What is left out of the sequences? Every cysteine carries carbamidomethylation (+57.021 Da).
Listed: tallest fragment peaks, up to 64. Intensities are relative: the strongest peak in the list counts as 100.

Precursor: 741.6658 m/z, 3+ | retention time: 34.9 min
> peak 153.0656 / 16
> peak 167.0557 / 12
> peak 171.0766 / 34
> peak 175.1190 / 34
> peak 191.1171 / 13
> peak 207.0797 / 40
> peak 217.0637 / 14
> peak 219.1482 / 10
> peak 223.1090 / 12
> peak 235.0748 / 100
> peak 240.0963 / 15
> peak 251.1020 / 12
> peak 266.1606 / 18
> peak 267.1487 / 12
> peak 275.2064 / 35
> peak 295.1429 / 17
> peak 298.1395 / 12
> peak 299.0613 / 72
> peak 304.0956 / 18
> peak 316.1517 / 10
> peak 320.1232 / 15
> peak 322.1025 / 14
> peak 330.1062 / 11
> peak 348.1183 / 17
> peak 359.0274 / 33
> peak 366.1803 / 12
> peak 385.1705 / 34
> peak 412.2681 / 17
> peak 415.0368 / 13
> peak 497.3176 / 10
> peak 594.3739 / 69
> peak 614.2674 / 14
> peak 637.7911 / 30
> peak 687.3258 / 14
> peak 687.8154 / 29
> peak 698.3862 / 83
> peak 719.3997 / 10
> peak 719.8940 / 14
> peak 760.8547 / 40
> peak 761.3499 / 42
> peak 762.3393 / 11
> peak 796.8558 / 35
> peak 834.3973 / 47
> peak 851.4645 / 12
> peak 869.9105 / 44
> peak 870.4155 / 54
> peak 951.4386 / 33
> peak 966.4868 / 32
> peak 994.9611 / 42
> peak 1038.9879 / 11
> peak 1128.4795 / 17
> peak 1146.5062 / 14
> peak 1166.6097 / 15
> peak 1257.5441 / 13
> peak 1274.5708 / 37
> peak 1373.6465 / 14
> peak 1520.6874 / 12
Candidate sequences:
1. M[Oxidation]SSYAFFVQCCREEHKK [99%]
Molecular formula: C95H143N27O29S3
Calculated mass: 2221.9707 Da
Explained intensity: 49%
Bond coverage: 10 of 16
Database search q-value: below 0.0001
Order not shown by the fragments: M1-S2, C10-E14
Assigned peaks: y2 = 275.2064, y3 = 412.2681, y8 = 1146.5062, y9 = 1274.5708, y9^2+ = 637.7911, y10 = 1373.6465, y10^2+ = 687.3258, y11 = 1520.6874, y11^2+ = 760.8547, y12^2+ = 834.3973, y13^2+ = 869.9105, y14^2+ = 951.4386, y15^2+ = 994.9611, b2 = 235.0748, b3 = 322.1025, y9-17 = 1257.5441, b2-64 = 171.0766, b2-18 = 217.0637, b3-18 = 304.0956, a2 = 207.0797, int(AFF) = 366.1803, y11^2+ isotope = 761.3499, y13^2+ isotope = 870.4155

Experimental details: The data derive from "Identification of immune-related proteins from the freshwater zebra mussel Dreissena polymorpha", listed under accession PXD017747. The sample was taken from Dreissena polymorpha. Enzyme used for proteolysis: trypsin. The instrument used was Q Exactive HF.